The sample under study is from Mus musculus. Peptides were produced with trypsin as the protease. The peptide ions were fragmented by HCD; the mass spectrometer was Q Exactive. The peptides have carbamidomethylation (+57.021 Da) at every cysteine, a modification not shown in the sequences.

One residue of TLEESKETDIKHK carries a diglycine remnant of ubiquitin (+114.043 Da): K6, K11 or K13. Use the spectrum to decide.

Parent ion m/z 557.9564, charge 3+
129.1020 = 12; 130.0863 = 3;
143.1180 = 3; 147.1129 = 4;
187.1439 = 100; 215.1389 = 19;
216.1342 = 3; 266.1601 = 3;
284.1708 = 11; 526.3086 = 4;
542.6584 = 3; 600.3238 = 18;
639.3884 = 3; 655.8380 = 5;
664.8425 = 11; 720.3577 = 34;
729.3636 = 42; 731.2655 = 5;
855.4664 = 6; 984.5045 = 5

Putting the modification on K11 matches y1 at 147.1129 and y2 at 284.1708; putting it on K13 does not. Putting the modification on K11 matches y3 at 526.3086, y6 at 855.4664 and y7 at 984.5045; putting it on K6 does not. The answer is K11, corresponding to TLEESKETDIK(gg)HK.

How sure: 99%
Peak identities: 129.1020 [y1-H2O] | 130.0863 [y1-NH3] | 147.1129 [y1] | 187.1439 [a2] | 215.1389 [b2] | 216.1342 [internal SK] | 266.1601 [y2-H2O] | 284.1708 [y2] | 526.3086 [y3] | 600.3238 [y9(2+)] | 639.3884 [y4] | 655.8380 [y10-H2O(2+)] | 664.8425 [y10(2+)] | 720.3577 [y11-H2O(2+)] | 729.3636 [y11(2+)] | 855.4664 [y6] | 984.5045 [y7]